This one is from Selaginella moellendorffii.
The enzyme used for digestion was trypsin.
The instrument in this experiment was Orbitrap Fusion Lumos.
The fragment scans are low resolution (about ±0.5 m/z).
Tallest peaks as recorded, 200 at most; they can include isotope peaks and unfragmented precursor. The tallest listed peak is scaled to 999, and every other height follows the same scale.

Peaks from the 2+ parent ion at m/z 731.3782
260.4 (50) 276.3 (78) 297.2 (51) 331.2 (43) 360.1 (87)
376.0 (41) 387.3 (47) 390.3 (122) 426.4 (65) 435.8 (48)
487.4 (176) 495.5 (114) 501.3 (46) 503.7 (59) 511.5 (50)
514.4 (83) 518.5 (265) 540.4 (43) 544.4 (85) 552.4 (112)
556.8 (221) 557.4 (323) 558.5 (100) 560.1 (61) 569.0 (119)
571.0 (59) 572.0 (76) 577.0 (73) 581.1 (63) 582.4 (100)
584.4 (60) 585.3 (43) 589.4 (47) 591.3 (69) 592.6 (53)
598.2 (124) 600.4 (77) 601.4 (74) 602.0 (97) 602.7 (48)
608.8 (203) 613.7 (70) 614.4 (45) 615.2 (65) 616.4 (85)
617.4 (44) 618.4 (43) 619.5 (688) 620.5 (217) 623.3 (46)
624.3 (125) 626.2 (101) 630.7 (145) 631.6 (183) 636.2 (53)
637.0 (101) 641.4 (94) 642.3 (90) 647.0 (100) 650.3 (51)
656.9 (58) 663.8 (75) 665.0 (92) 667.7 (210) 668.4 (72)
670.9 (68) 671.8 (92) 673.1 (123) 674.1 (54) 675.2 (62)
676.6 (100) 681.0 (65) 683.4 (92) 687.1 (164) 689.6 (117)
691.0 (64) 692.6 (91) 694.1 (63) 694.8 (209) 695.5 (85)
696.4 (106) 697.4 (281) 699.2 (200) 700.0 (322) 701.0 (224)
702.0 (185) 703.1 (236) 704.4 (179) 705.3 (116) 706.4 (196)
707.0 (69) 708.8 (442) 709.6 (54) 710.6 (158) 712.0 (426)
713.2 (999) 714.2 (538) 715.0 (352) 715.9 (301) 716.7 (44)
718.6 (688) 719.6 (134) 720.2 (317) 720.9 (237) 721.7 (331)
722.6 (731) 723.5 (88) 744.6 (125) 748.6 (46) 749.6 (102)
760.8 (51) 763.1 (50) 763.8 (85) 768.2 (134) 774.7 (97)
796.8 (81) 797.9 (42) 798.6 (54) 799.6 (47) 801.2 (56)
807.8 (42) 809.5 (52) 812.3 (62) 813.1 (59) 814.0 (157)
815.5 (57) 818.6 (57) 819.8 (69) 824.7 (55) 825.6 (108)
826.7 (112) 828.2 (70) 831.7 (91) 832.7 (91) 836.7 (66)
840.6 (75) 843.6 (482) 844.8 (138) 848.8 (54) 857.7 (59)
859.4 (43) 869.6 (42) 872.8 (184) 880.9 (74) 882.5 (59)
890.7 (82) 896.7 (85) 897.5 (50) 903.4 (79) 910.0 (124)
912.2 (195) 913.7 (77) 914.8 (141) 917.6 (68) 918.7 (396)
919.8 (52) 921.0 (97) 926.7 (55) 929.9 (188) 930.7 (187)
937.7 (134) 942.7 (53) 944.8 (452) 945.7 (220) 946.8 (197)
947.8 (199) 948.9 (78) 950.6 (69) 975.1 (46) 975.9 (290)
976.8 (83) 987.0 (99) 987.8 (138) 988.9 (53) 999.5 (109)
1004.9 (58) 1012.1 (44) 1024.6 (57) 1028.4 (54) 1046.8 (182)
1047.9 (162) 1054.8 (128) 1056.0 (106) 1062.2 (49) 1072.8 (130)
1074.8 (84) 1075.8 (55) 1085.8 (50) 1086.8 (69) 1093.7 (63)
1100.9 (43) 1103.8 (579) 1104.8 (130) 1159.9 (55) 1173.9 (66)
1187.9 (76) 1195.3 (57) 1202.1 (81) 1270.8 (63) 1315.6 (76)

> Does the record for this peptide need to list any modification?
Modifications to report: none.

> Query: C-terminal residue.
Arginine, R.

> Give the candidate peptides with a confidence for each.
GAMVGAGSLVTQNTR
Confidence: confident, 99%

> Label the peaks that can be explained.
722.6 p-H2O^2 | 718.6 y6 | 619.5 y5 | 1103.8 y11 | 843.6 b10 | 944.8 b11 | 918.7 y8 | 975.9 y9 | 518.5 y4 | 703.1 y14^2 | 945.7 b11 13C | 620.5 y5 13C | 667.7 y13^2 | 1046.8 y10 | 487.4 b6 | 844.8 b10 13C | 719.6 y6 13C | 1104.8 y11 13C | 1072.8 b12 | 744.6 b9 | 390.3 y3 | 602.0 y12^2 | 831.7 y7 | 544.4 b7 | 976.8 y9 13C | 1270.8 b14-NH3 | 926.7 b11-H2O | 919.8 y8 13C | 1085.8 y11-H2O | 260.4 b3

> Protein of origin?
Gamma carbonic anhydrase (SELMODRAFT_145865, D8RCC3), residues 158 to 172.

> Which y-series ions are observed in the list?
y3, y4, y5, y6, y7, y8, y9, y10, y11, y12, y13 and y14.

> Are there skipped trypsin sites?
No missed sites.